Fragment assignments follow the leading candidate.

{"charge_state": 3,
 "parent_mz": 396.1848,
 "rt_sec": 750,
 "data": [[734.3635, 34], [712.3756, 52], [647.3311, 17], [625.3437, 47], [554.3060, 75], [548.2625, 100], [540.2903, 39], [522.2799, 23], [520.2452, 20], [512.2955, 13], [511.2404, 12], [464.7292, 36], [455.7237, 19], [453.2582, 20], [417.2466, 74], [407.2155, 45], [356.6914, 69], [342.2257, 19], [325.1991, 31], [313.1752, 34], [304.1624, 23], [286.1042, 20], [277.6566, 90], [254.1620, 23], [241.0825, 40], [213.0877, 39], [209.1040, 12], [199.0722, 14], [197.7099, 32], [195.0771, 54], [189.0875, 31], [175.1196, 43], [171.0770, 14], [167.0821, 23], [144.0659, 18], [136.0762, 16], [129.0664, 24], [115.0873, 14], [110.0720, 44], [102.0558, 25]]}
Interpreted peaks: 102.0558 (a1) | 110.0720 (imm H) | 171.0770 (internal-TS-H2O) | 175.1196 (y1) | 189.0875 (internal-TS) | 209.1040 (internal-AH) | 241.0825 (b2-H2O) | 277.6566 (y4 2+) | 304.1624 (y2) | 313.1752 (y5 2+) | 356.6914 (y6 2+) | 407.2155 (y7 2+) | 417.2466 (y3) | 455.7237 (y8-H2O 2+) | 464.7292 (y8 2+) | 520.2452 (y9-H2O 2+) | 554.3060 (y4) | 625.3437 (y5) | 712.3756 (y6)
Putative peptide: EQ[+0.9840]DTSAHLER (0.99)
Monoisotopic mass: 1185.5262 Da
Residues the ladder does not order: E1-Q2

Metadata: Sample: Homo sapiens. Sample details: strain: HEK293; material: cells; fraction: 12. The digestion used trypsin. The spectra were recorded with HCD fragmentation.